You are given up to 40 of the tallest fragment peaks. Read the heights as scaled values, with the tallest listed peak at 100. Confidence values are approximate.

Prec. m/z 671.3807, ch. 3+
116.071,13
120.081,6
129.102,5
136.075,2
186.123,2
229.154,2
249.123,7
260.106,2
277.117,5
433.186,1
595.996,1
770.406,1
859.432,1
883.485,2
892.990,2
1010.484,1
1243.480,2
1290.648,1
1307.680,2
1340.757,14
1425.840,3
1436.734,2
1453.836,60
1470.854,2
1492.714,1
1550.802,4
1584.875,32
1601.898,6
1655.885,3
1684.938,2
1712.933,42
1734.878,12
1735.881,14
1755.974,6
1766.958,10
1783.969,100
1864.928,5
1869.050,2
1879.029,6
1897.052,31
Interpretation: KPVSKMRMATPLLMQALP
Conf.: 90%
Modified residues: none; Backbone bonds with an ion: 6 of 17; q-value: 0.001; Species: Homo sapiens; Order not shown by the fragments: K1-L12
Peak annotations:
116.071,13 "y1"
120.081,6 "?"
129.102,5 "?"
136.075,2 "?"
186.123,2 "?"
229.154,2 "y2"
249.123,7 "?"
260.106,2 "int(MQ)"
277.117,5 "?"
433.186,1 "?"
595.996,1 "?"
770.406,1 "?"
859.432,1 "?"
883.485,2 "b16-H2O++"
892.990,2 "?"
1010.484,1 "?"
1243.480,2 "?"
1290.648,1 "?"
1307.680,2 "?"
1340.757,14 "b12"
1425.840,3 "a13"
1436.734,2 "?"
1453.836,60 "b13"
1470.854,2 "?"
1492.714,1 "?"
1550.802,4 "?"
1584.875,32 "b14"
1601.898,6 "?"
1655.885,3 "?"
1684.938,2 "a15"
1712.933,42 "b15"
1734.878,12 "?"
1735.881,14 "?"
1755.974,6 "a16"
1766.958,10 "b16-NH3"
1783.969,100 "b16"
1864.928,5 "?"
1869.050,2 "a17"
1879.029,6 "b17-H2O"
1897.052,31 "b17"

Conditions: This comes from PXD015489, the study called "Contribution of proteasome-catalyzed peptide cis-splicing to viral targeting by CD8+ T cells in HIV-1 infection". The sample under study is from Homo sapiens. The study asks whether proteasome-catalyzed peptide cis-splicing generates HLA class I-bound HIV-1 epitopes on infected cells. HLA-I peptides were immunoprecipitated from HIV-1-infected and uninfected human cell lines (C8166 T cells and CD4.221 single HLA allele transfectants) and sequenced de novo by LC-MS/MS to find spliced viral peptides. Experimental condition: strain: C8166; material: T cell line cells; treatment: uninfected; extract: HLA class I-bound peptides (W6/32 immunoprecipitation). The analysis was done without digesting the sample with a protease. Which instrument? Orbitrap Fusion Lumos.